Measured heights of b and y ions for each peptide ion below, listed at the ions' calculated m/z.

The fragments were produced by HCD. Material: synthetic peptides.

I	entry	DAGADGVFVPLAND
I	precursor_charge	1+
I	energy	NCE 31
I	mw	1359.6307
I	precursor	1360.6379
m_z=244.093 | rel=6 | assignment=b3; m_z=248.088 | rel=8 | assignment=y2; m_z=315.130 | rel=9 | assignment=b4; m_z=319.125 | rel=12 | assignment=y3; m_z=430.157 | rel=9 | assignment=b5; m_z=487.178 | rel=7 | assignment=b6; m_z=529.262 | rel=100 | assignment=y5; m_z=586.247 | rel=23 | assignment=b7;
m_z=628.330 | rel=12 | assignment=y6; m_z=733.315 | rel=22 | assignment=b8; m_z=832.384 | rel=9 | assignment=b9

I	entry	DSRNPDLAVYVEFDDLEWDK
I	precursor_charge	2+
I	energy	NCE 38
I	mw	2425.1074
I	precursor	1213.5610
m_z=147.113 | rel=47 | assignment=y1; m_z=262.140 | rel=89 | assignment=y2; m_z=359.167 | rel=29 | assignment=b3; m_z=448.219 | rel=96 | assignment=y3; m_z=473.210 | rel=36 | assignment=b4; m_z=566.275 | rel=12 | assignment=b10^2+; m_z=570.263 | rel=27 | assignment=b5; m_z=577.262 | rel=32 | assignment=y4;
m_z=615.809 | rel=3 | assignment=b11^2+; m_z=685.290 | rel=100 | assignment=b6; m_z=690.346 | rel=29 | assignment=y5; m_z=798.374 | rel=26 | assignment=b7; m_z=805.373 | rel=19 | assignment=y6; m_z=869.411 | rel=59 | assignment=b8; m_z=920.400 | rel=9 | assignment=y7; m_z=968.480 | rel=83 | assignment=b9;
m_z=1067.468 | rel=8 | assignment=y8; m_z=1131.543 | rel=52 | assignment=b10; m_z=1156.047 | rel=4 | assignment=y19^2+; m_z=1196.511 | rel=12 | assignment=y9; m_z=1230.611 | rel=27 | assignment=b11; m_z=1295.579 | rel=5 | assignment=y10; m_z=1359.654 | rel=27 | assignment=b12; m_z=1458.642 | rel=9 | assignment=y11;
m_z=1506.722 | rel=4 | assignment=b13; m_z=1621.749 | rel=13 | assignment=b14; m_z=1736.776 | rel=12 | assignment=b15

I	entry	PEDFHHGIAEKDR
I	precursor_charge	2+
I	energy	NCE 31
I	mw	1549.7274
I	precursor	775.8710
m_z=175.119 | rel=46 | assignment=y1; m_z=227.103 | rel=7 | assignment=b2; m_z=290.146 | rel=5 | assignment=y2; m_z=342.130 | rel=24 | assignment=b3; m_z=418.241 | rel=16 | assignment=y3; m_z=463.246 | rel=13 | assignment=y8^2+; m_z=489.198 | rel=14 | assignment=b4; m_z=531.776 | rel=28 | assignment=y9^2+;
m_z=547.283 | rel=4 | assignment=y4; m_z=605.310 | rel=41 | assignment=y10^2+; m_z=618.321 | rel=23 | assignment=y5; m_z=626.257 | rel=45 | assignment=b5; m_z=662.823 | rel=42 | assignment=y11^2+; m_z=727.345 | rel=17 | assignment=y12^2+; m_z=731.405 | rel=9 | assignment=y6; m_z=763.316 | rel=32 | assignment=b6;
m_z=788.426 | rel=98 | assignment=y7; m_z=820.337 | rel=6 | assignment=b7; m_z=925.485 | rel=100 | assignment=y8; m_z=933.421 | rel=14 | assignment=b8; m_z=1004.458 | rel=6 | assignment=b9; m_z=1062.544 | rel=28 | assignment=y9; m_z=1133.501 | rel=8 | assignment=b10; m_z=1209.612 | rel=7 | assignment=y10;
m_z=1261.596 | rel=4 | assignment=b11; m_z=1324.639 | rel=6 | assignment=y11; m_z=1376.623 | rel=18 | assignment=b12

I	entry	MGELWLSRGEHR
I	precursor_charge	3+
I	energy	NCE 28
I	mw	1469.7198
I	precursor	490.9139
m_z=175.119 | rel=4 | assignment=y1; m_z=189.069 | rel=6 | assignment=b2; m_z=312.178 | rel=6 | assignment=y2; m_z=318.112 | rel=7 | assignment=b3; m_z=371.191 | rel=3 | assignment=y6^2+; m_z=427.733 | rel=7 | assignment=y7^2+; m_z=431.196 | rel=1 | assignment=b4; m_z=520.773 | rel=21 | assignment=y8^2+;
m_z=577.315 | rel=20 | assignment=y9^2+; m_z=641.836 | rel=19 | assignment=y10^2+; m_z=670.347 | rel=100 | assignment=y11^2+

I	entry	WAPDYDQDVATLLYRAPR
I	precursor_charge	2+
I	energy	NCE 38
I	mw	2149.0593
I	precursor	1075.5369
m_z=175.119 | rel=21 | assignment=y1; m_z=258.124 | rel=16 | assignment=b2; m_z=272.172 | rel=26 | assignment=y2; m_z=343.209 | rel=28 | assignment=y3; m_z=499.310 | rel=5 | assignment=y4; m_z=530.817 | rel=9 | assignment=y9^2+; m_z=580.351 | rel=100 | assignment=y10^2+; m_z=637.864 | rel=7 | assignment=y11^2+;
m_z=662.373 | rel=10 | assignment=y5; m_z=701.894 | rel=97 | assignment=y12^2+; m_z=775.457 | rel=12 | assignment=y6; m_z=840.939 | rel=70 | assignment=y14^2+; m_z=888.541 | rel=7 | assignment=y7; m_z=898.452 | rel=4 | assignment=y15^2+; m_z=946.979 | rel=50 | assignment=y16^2+; m_z=982.497 | rel=13 | assignment=y17^2+;
m_z=989.589 | rel=11 | assignment=y8; m_z=1060.626 | rel=16 | assignment=y9; m_z=1159.695 | rel=19 | assignment=y10; m_z=1274.722 | rel=6 | assignment=y11; m_z=1402.780 | rel=6 | assignment=y12

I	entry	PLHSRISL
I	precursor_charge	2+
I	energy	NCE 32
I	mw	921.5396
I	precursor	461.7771
m_z=110.071 | rel=26 | assignment=H immonium; m_z=132.102 | rel=9 | assignment=y1; m_z=211.144 | rel=12 | assignment=b2; m_z=219.134 | rel=13 | assignment=y2; m_z=296.172 | rel=6 | assignment=b5^2+; m_z=348.203 | rel=10 | assignment=b3; m_z=352.714 | rel=2 | assignment=b6^2+; m_z=356.709 | rel=83 | assignment=y6^2+;
m_z=396.230 | rel=5 | assignment=b7^2+; m_z=413.251 | rel=16 | assignment=y7^2+; m_z=488.319 | rel=4 | assignment=y4; m_z=575.351 | rel=54 | assignment=y5; m_z=591.336 | rel=2 | assignment=b5; m_z=712.410 | rel=100 | assignment=y6; m_z=825.494 | rel=29 | assignment=y7

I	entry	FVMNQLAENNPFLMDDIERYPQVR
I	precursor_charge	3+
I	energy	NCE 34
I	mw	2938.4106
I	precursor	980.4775
m_z=175.119 | rel=31 | assignment=y1; m_z=247.144 | rel=37 | assignment=b2; m_z=492.228 | rel=10 | assignment=b4; m_z=499.299 | rel=16 | assignment=y4; m_z=530.799 | rel=16 | assignment=y8^2+; m_z=588.312 | rel=41 | assignment=y9^2+; m_z=620.286 | rel=9 | assignment=b5; m_z=645.826 | rel=8 | assignment=y10^2+;
m_z=662.362 | rel=11 | assignment=y5; m_z=711.346 | rel=7 | assignment=y11^2+; m_z=818.463 | rel=11 | assignment=y6; m_z=889.948 | rel=52 | assignment=y14^2+; m_z=933.450 | rel=5 | assignment=b8; m_z=946.970 | rel=19 | assignment=y15^2+; m_z=1003.991 | rel=40 | assignment=y16^2+; m_z=1068.513 | rel=34 | assignment=y17^2+;
m_z=1104.031 | rel=100 | assignment=y18^2+; m_z=1160.573 | rel=46 | assignment=y19^2+; m_z=1161.536 | rel=23 | assignment=b10; m_z=1175.617 | rel=14 | assignment=y9; m_z=1224.602 | rel=10 | assignment=y20^2+; m_z=1281.624 | rel=16 | assignment=y21^2+; m_z=1347.144 | rel=10 | assignment=y22^2+

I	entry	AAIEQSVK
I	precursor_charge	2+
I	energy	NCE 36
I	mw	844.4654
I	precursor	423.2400
m_z=143.081 | rel=36 | assignment=b2; m_z=147.113 | rel=38 | assignment=y1; m_z=246.181 | rel=22 | assignment=y2; m_z=256.166 | rel=4 | assignment=b3; m_z=333.213 | rel=48 | assignment=y3; m_z=352.203 | rel=2 | assignment=y6^2+; m_z=461.272 | rel=32 | assignment=y4; m_z=590.314 | rel=100 | assignment=y5;
m_z=703.398 | rel=42 | assignment=y6; m_z=774.436 | rel=13 | assignment=y7

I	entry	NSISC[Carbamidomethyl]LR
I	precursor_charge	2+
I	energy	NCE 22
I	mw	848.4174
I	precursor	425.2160
m_z=175.119 | rel=14 | assignment=y1; m_z=202.082 | rel=29 | assignment=b2; m_z=288.203 | rel=10 | assignment=y2; m_z=315.166 | rel=12 | assignment=b3; m_z=448.234 | rel=10 | assignment=y3; m_z=535.266 | rel=100 | assignment=y4; m_z=648.350 | rel=50 | assignment=y5; m_z=735.382 | rel=11 | assignment=y6

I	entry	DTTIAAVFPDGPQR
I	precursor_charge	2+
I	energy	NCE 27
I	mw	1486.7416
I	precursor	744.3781
m_z=175.119 | rel=2 | assignment=y1; m_z=217.082 | rel=2 | assignment=b2; m_z=318.130 | rel=18 | assignment=b3; m_z=400.230 | rel=2 | assignment=y3; m_z=408.704 | rel=2 | assignment=y7^2+; m_z=431.214 | rel=15 | assignment=b4; m_z=457.252 | rel=31 | assignment=y4; m_z=502.251 | rel=19 | assignment=b5;
m_z=529.275 | rel=2 | assignment=y10^2+; m_z=572.279 | rel=3 | assignment=y5; m_z=573.288 | rel=29 | assignment=b6; m_z=636.341 | rel=4 | assignment=y12^2+; m_z=669.331 | rel=82 | assignment=y6; m_z=672.356 | rel=15 | assignment=b7; m_z=816.400 | rel=100 | assignment=y7; m_z=819.425 | rel=4 | assignment=b8;
m_z=915.468 | rel=46 | assignment=y8; m_z=916.477 | rel=11 | assignment=b9; m_z=986.505 | rel=53 | assignment=y9; m_z=1057.542 | rel=64 | assignment=y10; m_z=1170.627 | rel=5 | assignment=y11

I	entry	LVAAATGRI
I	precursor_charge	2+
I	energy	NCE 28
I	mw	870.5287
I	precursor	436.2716
m_z=213.160 | rel=60 | assignment=b2; m_z=284.197 | rel=17 | assignment=b3; m_z=330.195 | rel=2 | assignment=y7^2+; m_z=345.224 | rel=5 | assignment=y3; m_z=355.234 | rel=3 | assignment=b4; m_z=379.730 | rel=2 | assignment=y8^2+; m_z=446.272 | rel=12 | assignment=y4; m_z=517.309 | rel=23 | assignment=y5;
m_z=588.346 | rel=22 | assignment=y6; m_z=659.383 | rel=100 | assignment=y7; m_z=758.452 | rel=5 | assignment=y8

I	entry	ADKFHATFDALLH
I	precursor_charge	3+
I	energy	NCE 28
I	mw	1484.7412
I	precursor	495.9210
m_z=156.077 | rel=100 | assignment=y1; m_z=187.071 | rel=14 | assignment=b2; m_z=269.161 | rel=22 | assignment=y2; m_z=300.150 | rel=29 | assignment=b5^2+; m_z=315.166 | rel=1 | assignment=b3; m_z=335.669 | rel=19 | assignment=b6^2+; m_z=358.192 | rel=5 | assignment=y6^2+; m_z=382.245 | rel=6 | assignment=y3;
m_z=386.193 | rel=17 | assignment=b7^2+; m_z=408.716 | rel=3 | assignment=y7^2+; m_z=444.235 | rel=3 | assignment=y8^2+; m_z=453.282 | rel=12 | assignment=y4; m_z=459.727 | rel=5 | assignment=b8^2+; m_z=462.235 | rel=2 | assignment=b4; m_z=512.764 | rel=6 | assignment=y9^2+; m_z=517.241 | rel=11 | assignment=b9^2+;
m_z=552.759 | rel=15 | assignment=b10^2+; m_z=568.309 | rel=19 | assignment=y5; m_z=586.298 | rel=8 | assignment=y10^2+; m_z=599.294 | rel=12 | assignment=b5; m_z=609.301 | rel=8 | assignment=b11^2+; m_z=650.346 | rel=9 | assignment=y11^2+; m_z=665.843 | rel=2 | assignment=b12^2+; m_z=670.331 | rel=3 | assignment=b6;
m_z=707.859 | rel=8 | assignment=y12^2+; m_z=715.377 | rel=14 | assignment=y6; m_z=771.378 | rel=2 | assignment=b7; m_z=816.425 | rel=9 | assignment=y7; m_z=887.462 | rel=3 | assignment=y8; m_z=1104.511 | rel=4 | assignment=b10; m_z=1217.595 | rel=5 | assignment=b11